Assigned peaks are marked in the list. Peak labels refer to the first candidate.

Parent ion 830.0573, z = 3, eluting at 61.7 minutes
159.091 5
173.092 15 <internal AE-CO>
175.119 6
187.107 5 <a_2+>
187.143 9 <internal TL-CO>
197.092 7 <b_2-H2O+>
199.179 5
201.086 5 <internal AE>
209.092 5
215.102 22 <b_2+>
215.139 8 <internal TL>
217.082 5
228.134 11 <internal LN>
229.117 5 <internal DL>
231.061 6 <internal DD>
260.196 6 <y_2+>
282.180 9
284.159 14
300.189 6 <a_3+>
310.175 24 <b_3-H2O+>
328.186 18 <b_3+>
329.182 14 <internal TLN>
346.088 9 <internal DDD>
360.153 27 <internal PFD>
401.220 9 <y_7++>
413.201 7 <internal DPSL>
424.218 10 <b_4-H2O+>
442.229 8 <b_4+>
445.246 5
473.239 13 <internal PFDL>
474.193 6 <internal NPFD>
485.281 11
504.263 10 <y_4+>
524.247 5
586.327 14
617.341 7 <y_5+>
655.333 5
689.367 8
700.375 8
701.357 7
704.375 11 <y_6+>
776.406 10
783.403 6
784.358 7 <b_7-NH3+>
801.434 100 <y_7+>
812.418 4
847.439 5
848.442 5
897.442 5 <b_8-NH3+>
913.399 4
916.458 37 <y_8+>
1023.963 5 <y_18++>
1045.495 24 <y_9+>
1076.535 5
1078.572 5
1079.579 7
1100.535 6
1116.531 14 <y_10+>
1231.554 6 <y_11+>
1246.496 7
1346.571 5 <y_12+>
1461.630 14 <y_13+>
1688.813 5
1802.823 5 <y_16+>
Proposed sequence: [Acetyl]-ATLNPFDLLDDDAEDPSLDELK
Estimated confidence: 0.99
Elemental formula: C108H166N24O43 | Mass error: -1.6 ppm | Intensity explained: 74% | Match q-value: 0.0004

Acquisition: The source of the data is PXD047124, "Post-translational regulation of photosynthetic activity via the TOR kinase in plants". Organism of origin: Nicotiana benthamiana. Recorded for this sample: material: leaf; treatment: AZD-8055 (TOR inhibitor); dose: 10 µM. Cleaved with trypsin. The measurements used Q Exactive as the mass spectrometer and HCD for fragmentation.